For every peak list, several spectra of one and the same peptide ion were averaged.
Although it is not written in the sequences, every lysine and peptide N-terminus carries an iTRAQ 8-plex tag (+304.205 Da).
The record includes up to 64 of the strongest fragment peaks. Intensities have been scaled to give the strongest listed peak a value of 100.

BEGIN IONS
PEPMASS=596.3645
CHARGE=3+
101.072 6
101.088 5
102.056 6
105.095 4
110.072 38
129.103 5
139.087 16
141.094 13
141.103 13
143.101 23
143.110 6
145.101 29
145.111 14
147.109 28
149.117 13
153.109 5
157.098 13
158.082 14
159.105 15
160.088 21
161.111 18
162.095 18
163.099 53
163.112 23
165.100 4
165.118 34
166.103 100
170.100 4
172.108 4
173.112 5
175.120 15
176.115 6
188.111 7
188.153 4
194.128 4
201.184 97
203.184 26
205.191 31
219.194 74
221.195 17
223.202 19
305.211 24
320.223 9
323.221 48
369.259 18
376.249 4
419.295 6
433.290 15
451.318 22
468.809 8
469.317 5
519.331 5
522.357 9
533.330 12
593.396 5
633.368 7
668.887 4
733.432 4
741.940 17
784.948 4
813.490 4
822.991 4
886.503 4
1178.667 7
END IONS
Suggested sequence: KQAEEAAK (confidence 90%)
Bond coverage: 7 of 7
From protein: Tol-Pal system protein TolA (tolA, P19934)
Species: Escherichia coli
Fragment matches: 451.318 = y(1); 522.357 = y(2); 593.396 = y(3); 369.259 = b(1)(2+); 433.290 = b(2)(2+); 468.809 = b(3)(2+); 533.330 = b(4)(2+); 633.368 = b(6)(2+); 668.887 = b(7)(2+); 101.072 = imm(Q); 102.056 = imm(E); 305.211 = cleaved tag; 469.317 = b(3)(2+) M+1

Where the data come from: The analysed material came from Escherichia coli. Acquired with HCD fragmentation.